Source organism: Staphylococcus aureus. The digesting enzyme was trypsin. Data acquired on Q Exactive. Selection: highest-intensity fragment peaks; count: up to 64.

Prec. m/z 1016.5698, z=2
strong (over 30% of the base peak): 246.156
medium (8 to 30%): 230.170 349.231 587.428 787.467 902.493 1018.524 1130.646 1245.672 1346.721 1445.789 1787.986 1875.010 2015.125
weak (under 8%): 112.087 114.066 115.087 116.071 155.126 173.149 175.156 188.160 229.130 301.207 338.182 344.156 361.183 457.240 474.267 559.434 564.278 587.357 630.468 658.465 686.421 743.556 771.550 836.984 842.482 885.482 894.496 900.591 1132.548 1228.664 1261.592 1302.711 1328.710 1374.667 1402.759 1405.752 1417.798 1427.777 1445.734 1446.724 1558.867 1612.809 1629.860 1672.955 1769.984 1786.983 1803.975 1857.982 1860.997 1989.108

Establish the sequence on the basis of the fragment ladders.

Since the precursor at m/z 1016.5698 has charge 2+, its neutral mass is 2031.125 Da.

Start at 19.018 (water plus a proton) and follow the y series from the C-terminus:
y2 246.156: +227.138 = a gap that fits A + R, or L/I + N, or Q + V (order open)
y3 361.183: +115.027 = D
y4 474.267: +113.084 = L/I
y5 587.357: +113.090 = L/I
y6 686.421: +99.064 = V
y7 787.467: +101.046 = T
y8 902.493: +115.026 = D
y10 1132.548: +230.055 = maybe D + D
y11 1261.592: +129.044 = E
y12 1374.667: +113.075 = L/I
Gap from the last y ion to MH+: 657.47 = a gap that fits A + K(+229.16), after taking off the terminal +229.16 (order open)

For the b series, read from the N-terminus and start from a proton (1.007):
b1 587.428: +586.421 = K(+229.16) with the terminal +229.16
b2 658.465: +71.037 = A
b3 771.550: +113.085 = L/I
b4 900.591: +129.041 = E
b6 1130.646: +230.055 = maybe D + D
b7 1245.672: +115.026 = D
b8 1346.721: +101.049 = T
b9 1445.789: +99.068 = V
b10 1558.867: +113.078 = L/I
b12 1786.983: +228.116 = a gap that fits D + L/I, or E + V (order open)
From the final b ion to the full peptide (MH+, water subtracted): 227.14 = a gap that fits A + R, or L/I + N, or Q + V (order open)

That gives [TMT6plex]-K[TMT6plex]ALE(230.055 Da)DTVLLD(227.138 Da); these steps do not settle the rest. Any L could be I.

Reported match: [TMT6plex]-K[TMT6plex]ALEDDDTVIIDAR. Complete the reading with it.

The gap of 230.055 is DD, calculated 230.054.
The gap of 227.138 is AR, calculated 227.138.
Its calculated mass is 2031.125 Da, and the precursor gives 2031.125.

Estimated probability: 0.99
Marked peaks: y2 at 246.16; y3 at 361.18; y4 at 474.27; y5 at 587.36; y6 at 686.42; y7 at 787.47; y8 at 902.49; y10 at 1132.55; y11 at 1261.59; y12 at 1374.67; b1 at 587.43; b2 at 658.47; b3 at 771.55; b4 at 900.59; b6 at 1130.65; b7 at 1245.67; b8 at 1346.72; b9 at 1445.79; b10 at 1558.87; b12 at 1786.98; y2-NH3 at 229.13; y3-NH3 at 344.16; y4-NH3 at 457.24; b8-H2O at 1328.71; b9-H2O at 1427.78; a1 at 559.43; a2 at 630.47; a3 at 743.56; a9 at 1417.80; imm(R-NH3) at 112.09; cleaved tag at 230.17